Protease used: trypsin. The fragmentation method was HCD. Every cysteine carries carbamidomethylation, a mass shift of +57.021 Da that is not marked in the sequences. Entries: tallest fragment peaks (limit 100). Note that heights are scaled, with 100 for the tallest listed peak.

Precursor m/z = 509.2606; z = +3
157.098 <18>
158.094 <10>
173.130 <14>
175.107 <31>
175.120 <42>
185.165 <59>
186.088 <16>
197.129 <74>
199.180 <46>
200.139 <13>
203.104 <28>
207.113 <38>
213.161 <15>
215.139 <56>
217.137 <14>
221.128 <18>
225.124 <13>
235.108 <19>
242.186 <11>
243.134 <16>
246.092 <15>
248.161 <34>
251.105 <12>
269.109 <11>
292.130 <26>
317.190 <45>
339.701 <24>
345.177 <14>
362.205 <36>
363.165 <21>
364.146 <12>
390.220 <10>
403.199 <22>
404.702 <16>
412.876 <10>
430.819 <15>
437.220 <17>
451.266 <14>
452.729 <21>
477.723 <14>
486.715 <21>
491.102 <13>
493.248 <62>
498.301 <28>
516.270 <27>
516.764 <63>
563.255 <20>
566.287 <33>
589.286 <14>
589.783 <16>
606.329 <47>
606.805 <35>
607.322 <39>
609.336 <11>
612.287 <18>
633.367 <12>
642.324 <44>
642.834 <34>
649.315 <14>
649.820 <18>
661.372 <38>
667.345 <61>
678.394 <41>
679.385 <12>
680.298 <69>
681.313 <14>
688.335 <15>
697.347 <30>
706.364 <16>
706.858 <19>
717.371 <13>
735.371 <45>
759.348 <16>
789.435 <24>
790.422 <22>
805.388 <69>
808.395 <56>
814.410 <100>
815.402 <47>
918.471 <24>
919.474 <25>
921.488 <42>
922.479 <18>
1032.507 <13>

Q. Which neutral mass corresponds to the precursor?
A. 1524.760 Da; that is (m/z − 1.00728) times 3.

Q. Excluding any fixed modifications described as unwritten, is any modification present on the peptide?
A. No modifications to list.

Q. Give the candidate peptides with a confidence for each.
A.
#1 ELAYQIKNEFDR	99%

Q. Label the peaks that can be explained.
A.
* 680.298 = y5
* 516.764 = y8-NH3++
* 808.395 = y6
* 215.139 = a2
* 642.324 = y10++
* 175.120 = y1
* 921.488 = y7
* 606.805 = y9++
* 516.270 = y8-H2O++
* 452.729 = y7-NH3++
* 363.165 = internal AYQ
* 437.220 = y3
* 404.702 = y6++
* 243.134 = b2
* 225.124 = b2-H2O
* 1032.507 = y8-NH3
* 158.094 = y1-NH3

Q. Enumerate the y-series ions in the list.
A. y1, y3, y5, y6, y7, y9 and y10.